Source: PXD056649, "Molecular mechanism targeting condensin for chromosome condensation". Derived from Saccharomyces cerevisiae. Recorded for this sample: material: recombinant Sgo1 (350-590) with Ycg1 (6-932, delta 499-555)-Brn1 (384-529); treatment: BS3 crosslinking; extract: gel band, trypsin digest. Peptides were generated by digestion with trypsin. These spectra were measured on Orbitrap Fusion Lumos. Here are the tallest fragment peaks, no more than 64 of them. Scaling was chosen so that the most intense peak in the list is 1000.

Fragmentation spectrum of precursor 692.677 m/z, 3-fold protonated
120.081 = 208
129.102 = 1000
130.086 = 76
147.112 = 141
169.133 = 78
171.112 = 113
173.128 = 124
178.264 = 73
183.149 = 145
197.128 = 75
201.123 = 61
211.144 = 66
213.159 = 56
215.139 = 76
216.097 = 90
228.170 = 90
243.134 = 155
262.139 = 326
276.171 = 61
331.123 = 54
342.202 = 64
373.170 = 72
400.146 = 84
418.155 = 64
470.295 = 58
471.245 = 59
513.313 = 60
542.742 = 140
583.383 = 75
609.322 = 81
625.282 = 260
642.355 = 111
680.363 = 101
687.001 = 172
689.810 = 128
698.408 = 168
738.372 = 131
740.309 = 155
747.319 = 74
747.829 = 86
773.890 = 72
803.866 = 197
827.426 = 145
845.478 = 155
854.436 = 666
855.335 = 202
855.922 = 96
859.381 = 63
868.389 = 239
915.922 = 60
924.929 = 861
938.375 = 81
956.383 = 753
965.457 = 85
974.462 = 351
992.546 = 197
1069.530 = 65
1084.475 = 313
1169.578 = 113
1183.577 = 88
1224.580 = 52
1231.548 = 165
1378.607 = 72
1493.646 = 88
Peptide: KVLEIDFFKTDDSFEDK, probability 99%
Formula: C95H142N20O32
Matched intensity: 73%
Backbone bonds with an ion: 14 of 16
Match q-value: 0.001
Protein: Condensin complex subunit 2 (BRN1, P38170)
Neutral mass: 2075.009 Da
Order not fixed by the main ion series: S13-E15
Peak labels: 120.081 imm(F), 129.102 y1-H2O, 130.086 y1-NH3, 147.112 y1, 211.144 b2-NH3, 213.159 int VL, 215.139 int LE-CO, 228.170 b2, 243.134 int LE, 262.139 y2, 276.171 int FK, 342.202 int VLE, 373.170 y3-H2O, 470.295 b4, 471.245 int LEID, 542.742 y9++, 583.383 b5, 625.282 y5, 687.001 p-NH3+++, 689.810 y11++, 698.408 b6, 740.309 y6, 747.319 y12++, 803.866 y13++, 845.478 b7, 855.335 y7, 859.381 y14-H2O++, 868.389 y14++, 915.922 y15-H2O++, 924.929 y15++, 938.375 y8-H2O, 956.383 y8, 965.457 b16++, 974.462 y16++, 992.546 b8, 1084.475 y9, 1231.548 y10, 1378.607 y11, 1493.646 y12